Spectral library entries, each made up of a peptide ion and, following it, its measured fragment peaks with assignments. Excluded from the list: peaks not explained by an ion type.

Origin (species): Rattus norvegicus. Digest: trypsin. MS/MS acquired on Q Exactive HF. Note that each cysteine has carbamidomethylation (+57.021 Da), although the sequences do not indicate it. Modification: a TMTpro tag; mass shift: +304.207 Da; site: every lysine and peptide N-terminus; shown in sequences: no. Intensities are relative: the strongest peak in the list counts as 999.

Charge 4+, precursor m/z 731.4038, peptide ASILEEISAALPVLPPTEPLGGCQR
169.133	100	int PV-CO
183.149	80	int LP-CO
197.128	153	int PV
211.144	65	int LP
212.103	43	int SAA-H2O
230.113	42	int SAA
243.134	53	int LE
259.093	60	int EE
310.213	79	int LPV
394.196	54	y7++
425.203	72	int PPTE
463.284	37	b2
576.368	213	b3
577.251	124	y5
597.289	49	y11-H2O++
689.452	333	b4
690.336	69	y6
787.388	358	y7
818.494	379	b5
916.430	52	y8
947.537	550	b6
1017.479	64	y9
1060.621	138	b7
1114.531	263	y10
1129.643	190	b8-H2O
1147.653	95	b8
1193.567	63	y11-H2O
1200.680	113	b9-H2O
1211.584	999	y11
1289.729	90	b10
1324.667	45	y12
1520.790	52	y14
Assignment confidence: confident

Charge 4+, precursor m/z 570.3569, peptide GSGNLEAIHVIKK
110.071	999	Imm-H
305.215	108	whole tag
451.320	461	y1
620.333	243	b4
733.417	135	b5
862.460	146	b6
883.622	67	y2
933.496	232	b7
996.706	216	y3
1046.582	126	b8
1095.776	217	y4
1183.638	63	b9
1232.834	281	y5
1345.917	56	y6
1416.954	57	y7
2278.407	130	p
Assignment confidence: confident

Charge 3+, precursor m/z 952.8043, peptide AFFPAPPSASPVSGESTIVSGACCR
120.081	30	Imm-F
169.133	71	int PV-CO
175.119	24	y1
185.092	21	int PS
197.128	34	int PV
264.134	27	int PPS-H2O
282.145	50	int PPS
284.160	50	int SPV
305.214	18	whole tag
343.161	21	int PSAS
348.256	23	a1
353.182	62	int APPS
376.251	100	b1
440.215	154	int PPSAS
470.224	38	int PVSGE
495.179	39	y3
495.325	21	a2
523.320	176	b2
557.256	27	int PVSGES
566.216	21	y4
623.238	118	y5
642.394	66	a3
670.388	522	b3
693.243	19	y6-NH3
710.270	246	y6
767.441	90	b4
809.339	271	y7
810.483	141	a5
838.478	999	b5
922.422	103	y8
935.531	31	b6
1023.470	88	y9
1110.502	151	y10
1119.617	24	b8
1190.653	40	b9
1239.545	46	y11
1259.675	34	b10-H2O
1277.685	99	b10
1296.567	136	y12
1365.586	20	y13-H2O
1383.598	191	y13
1482.666	37	y14
1562.705	20	y15-NH3
1579.719	242	y15
1666.751	48	y16
1921.872	44	y19
2000.914	55	y20-H2O
2018.925	286	y20
Assignment confidence: confident